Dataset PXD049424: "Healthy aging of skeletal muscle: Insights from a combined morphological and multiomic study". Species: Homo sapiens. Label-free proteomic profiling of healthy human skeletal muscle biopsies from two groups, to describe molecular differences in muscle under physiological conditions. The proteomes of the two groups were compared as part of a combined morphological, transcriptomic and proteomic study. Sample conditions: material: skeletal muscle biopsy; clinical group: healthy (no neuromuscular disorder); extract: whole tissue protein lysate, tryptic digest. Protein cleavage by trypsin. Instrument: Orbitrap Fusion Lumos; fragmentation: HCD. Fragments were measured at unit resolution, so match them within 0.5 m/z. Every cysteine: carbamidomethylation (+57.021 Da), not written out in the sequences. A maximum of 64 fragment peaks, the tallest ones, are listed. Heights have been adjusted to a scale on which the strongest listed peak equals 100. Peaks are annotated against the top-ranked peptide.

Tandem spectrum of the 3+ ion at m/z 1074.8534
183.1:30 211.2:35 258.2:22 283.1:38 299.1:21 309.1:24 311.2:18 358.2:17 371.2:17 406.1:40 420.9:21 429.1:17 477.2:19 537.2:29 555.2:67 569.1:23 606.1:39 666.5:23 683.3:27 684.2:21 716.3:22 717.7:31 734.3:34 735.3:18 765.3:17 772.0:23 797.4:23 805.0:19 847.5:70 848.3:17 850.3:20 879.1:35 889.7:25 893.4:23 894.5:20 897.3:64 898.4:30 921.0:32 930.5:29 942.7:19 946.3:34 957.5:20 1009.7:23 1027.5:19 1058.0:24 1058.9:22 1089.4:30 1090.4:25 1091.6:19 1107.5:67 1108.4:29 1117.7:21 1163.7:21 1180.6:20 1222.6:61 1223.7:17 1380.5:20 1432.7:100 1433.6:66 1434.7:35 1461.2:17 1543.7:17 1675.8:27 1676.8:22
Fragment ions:
y3: 406.1
y4: 477.2
y5: 606.1
y6: 734.3
y7: 847.5
y10: 1222.6
y12: 1432.7
y14: 1675.8
y18^2: 1009.7
y19^2: 1058.0
b2: 311.2
b8: 897.3
b10: 1107.5
b14^2: 717.7
y2-17: 258.2
y6-18: 716.3
y13-17: 1543.7
b10-18: 1089.4
a2: 283.1
y6 M+1: 735.3
y7 M+1: 848.3
b8 M+1: 898.4
b10-18 M+1: 1090.4
b10 M+1: 1108.4
y10 M+1: 1223.7
y14 M+1: 1676.8
Best candidate: M[Oxidation]YPTDDSAPLPAGTLDQPLFEVIQEAMQK via the M+1 peak
Chance of being right: 0.90
Calculated mass: 3220.5308 Da
Intensity explained: 48%
From protein: Glycogen debranching enzyme (AGL, P35573)
Neutral mass: 3221.538 Da (M+1 peak)